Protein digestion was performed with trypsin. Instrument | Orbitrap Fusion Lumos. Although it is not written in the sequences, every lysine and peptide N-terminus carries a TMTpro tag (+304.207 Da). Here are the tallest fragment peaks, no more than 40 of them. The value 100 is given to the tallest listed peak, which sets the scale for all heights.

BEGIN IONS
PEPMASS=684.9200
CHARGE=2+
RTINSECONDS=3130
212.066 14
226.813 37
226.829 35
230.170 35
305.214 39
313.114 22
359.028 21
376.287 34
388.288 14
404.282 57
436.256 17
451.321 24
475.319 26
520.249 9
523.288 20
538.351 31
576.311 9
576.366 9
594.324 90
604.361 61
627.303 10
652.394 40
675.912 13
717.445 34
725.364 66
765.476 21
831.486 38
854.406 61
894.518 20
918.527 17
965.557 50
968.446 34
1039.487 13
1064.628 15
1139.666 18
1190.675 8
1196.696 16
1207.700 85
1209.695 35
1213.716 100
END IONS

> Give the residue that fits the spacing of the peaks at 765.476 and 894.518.
The interval measures 129.042 and matches glutamate (E), residue mass 129.043.

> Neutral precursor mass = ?
Evaluating 2 × (m/z − 1.00728) gives 1367.825 Da.

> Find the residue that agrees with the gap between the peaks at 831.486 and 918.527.
The gap is 87.041, which matches serine (S), residue mass 87.032.

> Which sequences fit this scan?
VAELNSK
Match probability: 99%

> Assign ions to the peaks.
305.214: intact tag
376.287: a1+
404.282: b1+
451.321: y1+
475.319: b2+
538.351: y2+
576.366: a3+
604.361: b3+
652.394: y3+
675.912: precursor-H2O++
717.445: b4+
765.476: y4+
831.486: b5+
894.518: y5+
918.527: b6+
965.557: y6+

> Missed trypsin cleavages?
Missed cleavages: none.